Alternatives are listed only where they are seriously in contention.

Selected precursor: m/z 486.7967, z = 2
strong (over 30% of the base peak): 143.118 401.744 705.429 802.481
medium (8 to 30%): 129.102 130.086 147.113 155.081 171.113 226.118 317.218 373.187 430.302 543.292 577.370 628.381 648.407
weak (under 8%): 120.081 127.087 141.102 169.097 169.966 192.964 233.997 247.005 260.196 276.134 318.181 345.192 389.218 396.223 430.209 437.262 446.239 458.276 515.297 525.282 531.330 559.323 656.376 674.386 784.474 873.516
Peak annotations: y_1 147.113, y_2 260.196, y_3 317.218, y_4 430.302, y_5 577.370, y_6 648.407, y_7 705.429, y_8 802.481, y_8^2 401.744, y_9 873.516, y_9^2 437.262, b_2 171.113, b_5 396.223, b_6 543.292, b_7 656.376, y_1-H2O 129.102, y_1-NH3 130.086, b_6-H2O 525.282, a_2 143.118, a_6 515.297, a_7 628.381, internal-PG-CO 127.087, internal-AP-CO 141.102, internal-PG 155.081, internal-AP 169.097, internal-APG 226.118, internal-GAF 276.134, internal-FLG 318.181, internal-PGAF 373.187, internal-GAFL 389.218, Imm-F 120.081
Call: VAPGAFLGLK
How sure: 0.99
Species: Homo sapiens | Observed mass: 971.579 Da | Residues the ladder does not order: none

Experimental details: The sample was obtained from Homo sapiens. Sample conditions: extract: depleted plasma, basic reversed-phase peptide fraction; fraction: 7. Note that fragmentation was by HCD.